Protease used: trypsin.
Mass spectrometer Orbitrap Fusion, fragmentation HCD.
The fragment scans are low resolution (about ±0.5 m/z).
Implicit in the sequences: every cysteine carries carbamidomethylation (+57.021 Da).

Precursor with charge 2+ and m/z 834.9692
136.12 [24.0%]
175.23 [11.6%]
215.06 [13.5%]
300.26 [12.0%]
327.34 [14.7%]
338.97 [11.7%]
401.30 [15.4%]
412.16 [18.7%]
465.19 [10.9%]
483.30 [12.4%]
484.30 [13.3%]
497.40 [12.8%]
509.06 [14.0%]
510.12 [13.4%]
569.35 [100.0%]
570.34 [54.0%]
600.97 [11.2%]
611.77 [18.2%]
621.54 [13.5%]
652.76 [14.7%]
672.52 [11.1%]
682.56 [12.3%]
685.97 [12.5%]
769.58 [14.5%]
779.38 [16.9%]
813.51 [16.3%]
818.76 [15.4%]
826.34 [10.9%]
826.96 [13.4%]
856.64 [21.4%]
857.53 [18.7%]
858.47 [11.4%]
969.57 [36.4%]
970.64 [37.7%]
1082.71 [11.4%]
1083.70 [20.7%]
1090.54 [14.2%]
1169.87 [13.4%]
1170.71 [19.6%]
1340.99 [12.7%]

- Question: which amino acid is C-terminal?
  R, that is, arginine.

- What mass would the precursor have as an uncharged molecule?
  By the relation M = (m/z − 1.00728) × 2, M is 1667.924 Da.

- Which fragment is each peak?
  y1 +R = 175.23, y5 = 569.35, y6 +L = 682.56, y7 +S = 769.58, y8 +S = 856.64, y9 +L = 969.57, y11 +SI = 1169.87, b9 = 813.51, b5-17 = 412.16, b6-17 = 483.30, b11-17 = 970.64, b12-17 = 1083.70, a5 = 401.30, y10 or b12-18 = 1082.71, precursor-18^2+ = 826.34

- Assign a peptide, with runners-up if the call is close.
  TGGNVASILSSLPPTVR
Est. probability: 0.99

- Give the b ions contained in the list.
  b9.

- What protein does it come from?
  coproporphyrinogen oxidase (hemF, A0AAX3WGN5), residues 289 to 305 (shared; other genes: 1).

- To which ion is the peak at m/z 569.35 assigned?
  m/z 569.35: y5, the last 5 residues (PPTVR), charge 1+.